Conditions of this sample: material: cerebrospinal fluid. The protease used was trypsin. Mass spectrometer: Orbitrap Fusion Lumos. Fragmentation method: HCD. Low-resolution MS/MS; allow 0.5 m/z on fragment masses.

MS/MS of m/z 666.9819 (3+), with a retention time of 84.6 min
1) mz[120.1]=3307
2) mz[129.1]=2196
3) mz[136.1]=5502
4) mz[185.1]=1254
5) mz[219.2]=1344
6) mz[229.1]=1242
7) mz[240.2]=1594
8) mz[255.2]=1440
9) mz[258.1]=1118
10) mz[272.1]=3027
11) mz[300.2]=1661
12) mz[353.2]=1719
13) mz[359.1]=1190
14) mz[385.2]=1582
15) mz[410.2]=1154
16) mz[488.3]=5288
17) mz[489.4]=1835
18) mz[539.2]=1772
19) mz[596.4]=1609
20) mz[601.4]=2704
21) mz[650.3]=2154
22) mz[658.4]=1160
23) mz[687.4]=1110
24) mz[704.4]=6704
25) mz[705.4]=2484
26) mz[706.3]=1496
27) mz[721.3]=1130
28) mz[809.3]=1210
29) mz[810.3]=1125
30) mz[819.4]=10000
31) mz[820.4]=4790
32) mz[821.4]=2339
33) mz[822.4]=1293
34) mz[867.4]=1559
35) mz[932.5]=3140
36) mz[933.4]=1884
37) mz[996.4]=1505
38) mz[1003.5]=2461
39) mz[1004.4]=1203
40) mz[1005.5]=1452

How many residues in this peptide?
17 amino acid residues.

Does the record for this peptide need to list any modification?
Modifications to report: none.

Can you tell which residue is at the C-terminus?
Arginine [R].

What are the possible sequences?
* EQLGEFYEALDCLCIPR | almost certain, 99%

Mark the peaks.
120.1 = imm. F, 136.1 = imm. Y, 240.2 = b2-H2O, 255.2 = y2-NH3, 258.1 = b2, 272.1 = y2, 385.2 = y3, 410.2 = b4-H2O or y7^2, 488.3 = y4, 489.4 = y4 13C, 539.2 = b5-H2O, 601.4 = y5, 687.4 = y6-NH3 or b6-NH3, 704.4 = y6 or b6, 819.4 = y7, 820.4 = y7 13C, 867.4 = b7, 932.5 = y8, 933.4 = y8 13C, 996.4 = b8, 1003.5 = y9, 1004.4 = y9 13C